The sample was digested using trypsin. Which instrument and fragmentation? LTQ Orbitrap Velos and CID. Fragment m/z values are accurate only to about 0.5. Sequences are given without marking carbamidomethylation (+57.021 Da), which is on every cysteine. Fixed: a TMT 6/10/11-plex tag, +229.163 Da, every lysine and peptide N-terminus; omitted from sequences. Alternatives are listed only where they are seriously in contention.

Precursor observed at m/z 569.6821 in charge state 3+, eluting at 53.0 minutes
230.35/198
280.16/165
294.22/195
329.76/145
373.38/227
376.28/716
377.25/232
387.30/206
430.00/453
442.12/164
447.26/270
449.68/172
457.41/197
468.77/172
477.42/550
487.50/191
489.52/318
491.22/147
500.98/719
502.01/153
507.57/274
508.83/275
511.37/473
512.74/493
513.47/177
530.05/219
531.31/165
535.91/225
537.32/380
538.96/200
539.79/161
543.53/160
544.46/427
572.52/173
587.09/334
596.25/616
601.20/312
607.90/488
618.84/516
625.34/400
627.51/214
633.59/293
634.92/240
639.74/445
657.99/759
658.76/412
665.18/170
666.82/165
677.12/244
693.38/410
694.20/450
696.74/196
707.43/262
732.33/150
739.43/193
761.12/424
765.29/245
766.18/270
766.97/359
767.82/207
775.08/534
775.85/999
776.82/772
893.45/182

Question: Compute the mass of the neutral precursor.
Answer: A neutral mass of 1706.024 Da follows from (m/z − 1.00728) × 3.

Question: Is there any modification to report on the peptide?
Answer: The answer is no.

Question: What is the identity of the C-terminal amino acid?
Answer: Arginine (R).

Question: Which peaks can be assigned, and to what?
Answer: y6 at 707.43, y9++ at 511.37, b1++ at 294.22, b3++ at 387.30, b5++ at 500.98, b6++ at 544.46, b7++ at 601.20, b8++ at 657.99, b9++ at 693.38, b10++ at 766.97

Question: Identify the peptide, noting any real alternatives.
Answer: KVSINSLNAFR [99%]

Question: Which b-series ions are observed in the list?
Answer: b1, b3, b5, b6, b7, b8, b9 and b10.

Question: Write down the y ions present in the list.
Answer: y6 and y9.

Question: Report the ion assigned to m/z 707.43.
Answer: m/z: 707.43 | Ion: y6 | Description: the last 6 residues (SLNAFR), charge 1+

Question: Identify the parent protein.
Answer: Rubredoxin-like domain-containing protein (PCAL00307_LOCUS6928, A0A7S3ZRQ4), residues 146 to 156.